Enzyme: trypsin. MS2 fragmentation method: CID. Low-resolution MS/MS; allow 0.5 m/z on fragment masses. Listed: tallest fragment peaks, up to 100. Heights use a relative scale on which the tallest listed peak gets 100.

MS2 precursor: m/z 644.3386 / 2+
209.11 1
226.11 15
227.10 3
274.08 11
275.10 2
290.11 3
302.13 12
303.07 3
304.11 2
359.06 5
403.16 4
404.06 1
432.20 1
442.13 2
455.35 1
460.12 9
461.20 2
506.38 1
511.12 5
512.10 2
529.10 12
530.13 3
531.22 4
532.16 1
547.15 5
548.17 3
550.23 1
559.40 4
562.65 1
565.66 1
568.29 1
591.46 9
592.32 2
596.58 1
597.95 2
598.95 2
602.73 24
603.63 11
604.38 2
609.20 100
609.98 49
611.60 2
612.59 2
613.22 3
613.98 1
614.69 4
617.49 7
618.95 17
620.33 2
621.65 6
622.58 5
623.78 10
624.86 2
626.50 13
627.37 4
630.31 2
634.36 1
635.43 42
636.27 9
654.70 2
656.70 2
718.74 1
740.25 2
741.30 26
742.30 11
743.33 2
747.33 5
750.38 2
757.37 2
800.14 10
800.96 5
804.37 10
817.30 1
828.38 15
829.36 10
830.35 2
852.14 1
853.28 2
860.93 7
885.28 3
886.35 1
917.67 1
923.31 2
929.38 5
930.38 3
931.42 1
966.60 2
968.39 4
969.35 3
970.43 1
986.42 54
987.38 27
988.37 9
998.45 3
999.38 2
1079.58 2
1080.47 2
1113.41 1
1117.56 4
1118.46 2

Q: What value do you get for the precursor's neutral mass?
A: From (m/z − 1.00728) × 2 we get 1286.663 Da.

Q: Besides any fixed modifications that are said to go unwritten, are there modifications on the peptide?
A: Yes, the following: carbamidomethylation on the N-terminus.

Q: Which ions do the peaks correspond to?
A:
a2: 274.08
y2: 290.11
b2: 302.13
b3: 359.06
y3: 403.16
y3 iso1: 404.06
b4: 460.12
b4 iso1: 461.20
b5-H2O: 529.10
b5-H2O iso1: 530.13
y4: 531.22
y4 iso1: 532.16
b5: 547.15
parent-H2O++: 635.43
y6: 741.30
y6 iso1: 742.30
y7: 828.38
y7 iso1: 829.36
b8: 885.28
b8 iso1: 886.35
y8: 929.38
y8 iso1: 930.38
y9-H2O: 968.39
y9: 986.42
y9 iso1: 987.38
b9: 998.45
y10: 1117.56
y10 iso1: 1118.46

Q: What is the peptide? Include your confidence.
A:
1. (+57.02)-IMGTSPLQIDR: fairly high

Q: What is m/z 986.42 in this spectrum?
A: The ion y9 accounts for m/z 986.42: the last 9 residues (GTSPLQIDR), charge 1+.

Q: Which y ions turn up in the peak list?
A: y2, y3, y4, y6, y7, y8, y9 and y10.

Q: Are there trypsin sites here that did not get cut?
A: There are none.

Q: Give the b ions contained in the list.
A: b2, b3, b4, b5, b8 and b9.